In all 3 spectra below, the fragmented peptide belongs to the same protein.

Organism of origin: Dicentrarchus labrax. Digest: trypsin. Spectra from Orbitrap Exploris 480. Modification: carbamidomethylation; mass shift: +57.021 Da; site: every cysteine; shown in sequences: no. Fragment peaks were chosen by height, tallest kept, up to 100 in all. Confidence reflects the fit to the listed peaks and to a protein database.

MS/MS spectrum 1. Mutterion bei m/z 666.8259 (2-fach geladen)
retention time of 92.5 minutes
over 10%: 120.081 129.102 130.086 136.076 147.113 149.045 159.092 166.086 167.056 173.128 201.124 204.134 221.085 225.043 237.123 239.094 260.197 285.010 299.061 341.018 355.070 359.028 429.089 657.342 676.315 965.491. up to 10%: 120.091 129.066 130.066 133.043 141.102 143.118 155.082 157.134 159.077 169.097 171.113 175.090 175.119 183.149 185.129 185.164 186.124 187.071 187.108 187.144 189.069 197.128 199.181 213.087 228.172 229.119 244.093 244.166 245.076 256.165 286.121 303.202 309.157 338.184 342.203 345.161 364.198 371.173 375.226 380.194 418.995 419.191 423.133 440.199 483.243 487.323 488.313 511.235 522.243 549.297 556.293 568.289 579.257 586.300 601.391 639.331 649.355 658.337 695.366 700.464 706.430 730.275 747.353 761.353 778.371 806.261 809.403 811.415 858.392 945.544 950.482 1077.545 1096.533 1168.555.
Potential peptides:
1. MGVGLGAAPGPGMAF - confident
Annotation: [(120.081, "immonium F"), (166.086, "y1"), (189.069, "b2"), (237.123, "y2"), (345.161, "b4"), (522.243, "y5"), (568.289, "b7-H2O"), (579.257, "y6"), (586.300, "b7"), (639.331, "b8-H2O"), (657.342, "b8"), (676.315, "y7"), (747.353, "y8"), (811.415, "b10"), (965.491, "b12"), (1096.533, "b13")]

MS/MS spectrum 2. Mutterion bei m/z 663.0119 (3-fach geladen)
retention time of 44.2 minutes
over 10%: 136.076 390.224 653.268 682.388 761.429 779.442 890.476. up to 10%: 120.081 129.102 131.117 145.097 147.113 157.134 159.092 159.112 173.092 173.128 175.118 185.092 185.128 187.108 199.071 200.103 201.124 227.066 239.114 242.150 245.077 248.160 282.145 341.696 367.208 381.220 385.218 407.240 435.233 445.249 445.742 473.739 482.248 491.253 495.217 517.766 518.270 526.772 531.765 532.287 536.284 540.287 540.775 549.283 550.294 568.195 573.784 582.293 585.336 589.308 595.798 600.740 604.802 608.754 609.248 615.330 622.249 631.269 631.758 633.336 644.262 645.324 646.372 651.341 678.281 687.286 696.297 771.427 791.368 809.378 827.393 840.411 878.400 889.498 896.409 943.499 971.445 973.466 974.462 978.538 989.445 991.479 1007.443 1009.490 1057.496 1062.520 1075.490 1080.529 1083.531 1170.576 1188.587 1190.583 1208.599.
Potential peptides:
1. EDADHKLSLAQPPSLHTK - confident
Annotation: [(129.102, "y1-H2O"), (147.113, "y1"), (157.134, "internal LA-CO"), (173.128, "internal LS-CO"), (185.092, "internal PS"), (185.128, "internal LA"), (200.103, "internal AQ"), (201.124, "internal LS"), (227.066, "b2-H2O"), (239.114, "internal HT"), (245.077, "b2"), (248.160, "y2"), (282.145, "internal PPS"), (341.696, "y6²⁺"), (367.208, "y3-H2O"), (381.220, "y7-H2O²⁺"), (385.218, "y3"), (390.224, "y7²⁺"), (435.233, "internal PSLH"), (445.249, "y8-H2O²⁺"), (445.742, "y8-NH3²⁺"), (531.765, "b10-H2O²⁺"), (532.287, "internal PPSLH"), (536.284, "internal PSLHT"), (540.775, "b10²⁺"), (568.195, "b5"), (585.336, "y5"), (595.798, "b11-H2O²⁺"), (604.802, "b11²⁺"), (633.336, "internal PPSLHT"), (646.372, "y12²⁺"), (678.281, "b6-H2O"), (682.388, "y6"), (696.297, "b6"), (761.429, "y7-H2O"), (779.442, "y7"), (791.368, "b7-H2O"), (809.378, "b7"), (878.400, "b8-H2O"), (889.498, "y8-H2O"), (890.476, "y8-NH3"), (896.409, "b8"), (978.538, "y9"), (991.479, "b9-H2O"), (1009.490, "b9"), (1062.520, "b10-H2O"), (1080.529, "b10"), (1190.583, "b11-H2O"), (1208.599, "b11")]

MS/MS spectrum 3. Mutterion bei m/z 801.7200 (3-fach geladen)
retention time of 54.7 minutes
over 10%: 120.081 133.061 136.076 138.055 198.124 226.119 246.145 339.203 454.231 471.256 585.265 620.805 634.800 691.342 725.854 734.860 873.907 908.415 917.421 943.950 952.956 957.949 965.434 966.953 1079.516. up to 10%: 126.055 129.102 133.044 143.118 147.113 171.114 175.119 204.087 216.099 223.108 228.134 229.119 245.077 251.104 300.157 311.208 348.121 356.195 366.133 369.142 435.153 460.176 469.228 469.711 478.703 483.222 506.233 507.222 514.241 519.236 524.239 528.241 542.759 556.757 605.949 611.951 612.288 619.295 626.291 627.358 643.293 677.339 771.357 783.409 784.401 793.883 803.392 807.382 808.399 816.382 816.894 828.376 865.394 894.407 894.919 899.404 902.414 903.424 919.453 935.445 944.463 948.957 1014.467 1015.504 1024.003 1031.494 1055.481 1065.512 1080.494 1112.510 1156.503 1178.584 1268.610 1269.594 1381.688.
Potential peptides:
1. GREYHQGHFGVISYDSVPQIN - confident
Annotation: [(120.081, "immonium F"), (133.061, "y1"), (136.076, "immonium Y"), (198.124, "internal PQ-CO"), (223.108, "internal SY-CO"), (226.119, "internal PQ"), (228.134, "y2-H2O"), (229.119, "y2-NH3"), (246.145, "y2"), (251.104, "internal SY"), (339.203, "internal PQI"), (356.195, "y3-H2O"), (454.231, "y4-NH3"), (471.256, "y4"), (483.222, "b8²⁺"), (506.233, "b4"), (556.757, "b9²⁺"), (585.265, "b10²⁺"), (626.291, "b11-NH3²⁺"), (634.800, "b11²⁺"), (643.293, "b5"), (691.342, "b12²⁺"), (725.854, "b13-H2O²⁺"), (734.860, "b13²⁺"), (771.357, "b6"), (807.382, "b14-H2O²⁺"), (808.399, "y15-NH3²⁺"), (816.382, "b14²⁺"), (816.894, "y15²⁺"), (828.376, "b7"), (865.394, "b15-NH3²⁺"), (873.907, "b15²⁺"), (908.415, "b16-H2O²⁺"), (917.421, "b16²⁺"), (935.445, "y8"), (957.949, "b17-H2O²⁺"), (965.434, "b8"), (966.953, "b17²⁺"), (1079.516, "b19²⁺"), (1112.510, "b9"), (1268.610, "b11"), (1381.688, "b12")]

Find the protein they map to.
Alpha-2-macroglobulin (LOC127362165, A0A8P4G730).

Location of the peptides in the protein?
EDADHKLSLAQPPSLHTK (450-467), GREYHQGHFGVISYDSVPQIN (699-719), MGVGLGAAPGPGMAF (721-735).

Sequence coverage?
The coverage comes to 54 of 1460 residues, or 4%.